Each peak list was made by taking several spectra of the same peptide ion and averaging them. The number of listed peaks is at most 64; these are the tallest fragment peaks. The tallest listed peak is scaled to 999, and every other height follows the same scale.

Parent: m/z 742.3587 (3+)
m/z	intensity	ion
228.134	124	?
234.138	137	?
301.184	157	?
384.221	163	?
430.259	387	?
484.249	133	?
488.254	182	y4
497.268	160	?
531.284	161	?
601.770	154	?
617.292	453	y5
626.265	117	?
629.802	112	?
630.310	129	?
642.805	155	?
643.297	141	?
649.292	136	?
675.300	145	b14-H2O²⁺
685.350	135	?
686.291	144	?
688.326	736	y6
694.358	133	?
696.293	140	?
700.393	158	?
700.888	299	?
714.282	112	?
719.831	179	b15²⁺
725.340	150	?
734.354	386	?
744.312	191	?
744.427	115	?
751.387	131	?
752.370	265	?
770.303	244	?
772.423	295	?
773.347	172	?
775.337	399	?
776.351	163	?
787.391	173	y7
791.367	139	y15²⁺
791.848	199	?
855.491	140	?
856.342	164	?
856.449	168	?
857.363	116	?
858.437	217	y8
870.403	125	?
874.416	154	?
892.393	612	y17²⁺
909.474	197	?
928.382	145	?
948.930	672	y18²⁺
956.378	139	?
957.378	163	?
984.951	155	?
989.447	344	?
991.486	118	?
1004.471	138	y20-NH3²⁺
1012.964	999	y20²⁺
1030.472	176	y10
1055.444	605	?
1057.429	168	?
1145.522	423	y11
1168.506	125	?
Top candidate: SLGALAMVHAEN(deam)GDAVAEGQQR
How sure: 99%
Elemental formula: C91H149N29O34S; Calculated monoisotopic mass: 2224.0542 Da; Share of listed intensity explained: 36%; Order not fixed by the main ion series: S1-L2, G3-A4, A6-M7, V8-E11, G13-D14, G19-R22

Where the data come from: Source organism: Zea mays. The spectra were recorded with CID fragmentation.